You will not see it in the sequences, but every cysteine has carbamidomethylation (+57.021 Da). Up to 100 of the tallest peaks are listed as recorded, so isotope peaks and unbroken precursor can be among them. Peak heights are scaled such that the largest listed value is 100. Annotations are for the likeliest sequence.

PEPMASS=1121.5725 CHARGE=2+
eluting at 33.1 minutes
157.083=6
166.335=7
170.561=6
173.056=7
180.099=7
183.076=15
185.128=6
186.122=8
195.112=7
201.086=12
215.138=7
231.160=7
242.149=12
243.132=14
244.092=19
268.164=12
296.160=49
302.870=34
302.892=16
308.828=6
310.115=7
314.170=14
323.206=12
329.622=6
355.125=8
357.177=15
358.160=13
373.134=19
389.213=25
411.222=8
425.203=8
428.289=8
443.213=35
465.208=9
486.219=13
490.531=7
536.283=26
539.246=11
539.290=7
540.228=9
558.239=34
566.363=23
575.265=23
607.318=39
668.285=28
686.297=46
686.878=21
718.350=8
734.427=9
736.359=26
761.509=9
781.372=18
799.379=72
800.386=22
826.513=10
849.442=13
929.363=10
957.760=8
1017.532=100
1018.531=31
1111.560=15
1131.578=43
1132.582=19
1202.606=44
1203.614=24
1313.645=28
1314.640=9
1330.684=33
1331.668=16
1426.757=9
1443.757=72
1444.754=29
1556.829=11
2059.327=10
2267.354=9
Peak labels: 183.076: b(2)-H2O, 185.128: internal AL, 201.086: b(2), 215.138: internal TL, 242.149: internal QI, 243.132: internal LE, 244.092: internal DQ, 296.160: b(3)-H2O, 314.170: b(3), 355.125: internal EDQ-H2O, 357.177: internal DQI, 358.160: internal LED, 373.134: internal EDQ, 389.213: y(4), 411.222: internal PALE, 425.203: b(4)-H2O, 443.213: b(4), 486.219: internal LEDQ, 536.283: y(5), 540.228: b(5)-H2O, 558.239: b(5), 607.318: y(6), 668.285: b(6)-H2O, 686.297: b(6), 718.350: y(7)-H2O, 736.359: y(7), 781.372: b(7)-H2O, 799.379: b(7), 800.386: b(7) M+1, 849.442: y(8), 1017.532: y(10), 1018.531: y(10) M+1, 1111.560: b(10), 1131.578: y(11), 1132.582: y(11) M+1, 1202.606: y(12), 1203.614: y(12) M+1, 1313.645: y(13)-NH3, 1314.640: y(13)-NH3 M+1, 1330.684: y(13), 1443.757: y(14), 1444.754: y(14) M+1, 1556.829: y(15)
Possible sequences: {"(ac)-GTLEDQIIQANPALEAFGNAK": "75%"}
Neutral mass: 2241.130 Da

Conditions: Sampled organism(s): Mus musculus. Sample conditions: genotype: wild type; treatment: anti-MCCA antibody pull-down. The proteins were cleaved with trypsin. The fragmentation method was HCD, and the measurements were made on Q Exactive.